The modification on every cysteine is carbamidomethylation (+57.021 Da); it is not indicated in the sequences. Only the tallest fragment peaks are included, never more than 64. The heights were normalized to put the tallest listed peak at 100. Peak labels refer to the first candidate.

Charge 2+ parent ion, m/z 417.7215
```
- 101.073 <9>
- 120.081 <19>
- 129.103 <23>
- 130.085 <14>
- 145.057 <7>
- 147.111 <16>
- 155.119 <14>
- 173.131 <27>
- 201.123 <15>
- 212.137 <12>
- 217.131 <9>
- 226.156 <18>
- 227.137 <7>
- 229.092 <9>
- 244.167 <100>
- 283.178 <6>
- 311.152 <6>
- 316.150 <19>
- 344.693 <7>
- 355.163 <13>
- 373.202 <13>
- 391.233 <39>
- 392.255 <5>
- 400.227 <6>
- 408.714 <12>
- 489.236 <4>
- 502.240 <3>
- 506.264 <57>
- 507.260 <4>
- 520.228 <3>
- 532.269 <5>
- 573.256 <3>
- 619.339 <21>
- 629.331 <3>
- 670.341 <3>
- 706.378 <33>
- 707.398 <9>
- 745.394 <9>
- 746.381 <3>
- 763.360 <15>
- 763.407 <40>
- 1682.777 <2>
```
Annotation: 147.111 = y1; 244.167 = y2; 391.233 = y3; 506.264 = y4; 619.339 = y5; 706.378 = y6; 763.407 = y7; 129.103 = y1-18; 130.085 = y1-17; 226.156 = y2-18; 227.137 = y2-17; 489.236 = y4-17; 344.693 = y6-18^2; 745.394 = y7-18; 746.381 = y7-17; 373.202 = y7-18^2; 573.256 = b6-18; 408.714 = p-18^2; 201.123 = int SL; 316.150 = int SLD; 120.081 = Imm-F
Matches:
1) AGSLDFPK (99%)
Mods: none | Formula: C38H59N9O12 | Theoretical neutral mass: 833.4283 Da | Share of listed intensity explained: 74% | Backbone bonds with an ion: 7 of 7 | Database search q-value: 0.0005 | Neutral mass: 833.428 Da | Stretches of unproven order: none

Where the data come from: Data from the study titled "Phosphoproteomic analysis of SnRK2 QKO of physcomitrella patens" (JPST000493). The study looks for phosphoproteins that act downstream of SnRK2 protein kinases in abscisic acid (ABA) signalling in the moss Physcomitrella patens. Phosphoproteomes of a SnRK2 quadruple knockout mutant were measured by label-free LC-MS/MS, presumably alongside wild type. The protease here was trypsin. Instrument used: TripleTOF 5600.